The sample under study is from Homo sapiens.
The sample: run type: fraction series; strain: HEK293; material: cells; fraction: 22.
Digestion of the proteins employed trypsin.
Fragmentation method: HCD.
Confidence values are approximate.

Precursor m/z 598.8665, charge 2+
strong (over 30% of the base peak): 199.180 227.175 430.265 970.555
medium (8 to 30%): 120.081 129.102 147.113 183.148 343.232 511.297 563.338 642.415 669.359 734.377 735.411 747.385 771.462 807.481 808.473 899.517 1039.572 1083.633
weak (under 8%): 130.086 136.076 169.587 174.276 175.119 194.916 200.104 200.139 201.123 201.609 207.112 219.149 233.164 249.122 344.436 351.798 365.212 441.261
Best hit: LLAQQ[+0.9840]LVSPVK
ID confidence: 98%
Other possibilities: n/a
PTMs: deamidation on Q5 | Formula: C55H97N13O16 | Precursor error: +0.7 ppm | Matched intensity: 62% | Bonds covered: 8 of 10 | Measured neutral mass: 1195.718 Da | Residues whose order the peaks leave open: L6-V7, P9-V10
Ion assignments: y1 (147.113), y3 (343.232), y4 (430.265), y6 (642.415), y7 (771.462), y8 (899.517), y9 (970.555), y10 (1083.633), b2 (227.175), y1-H2O (129.102), y1-NH3 (130.086), y8-H2O 2+ (441.261), a2 (199.180), int AQ (200.104)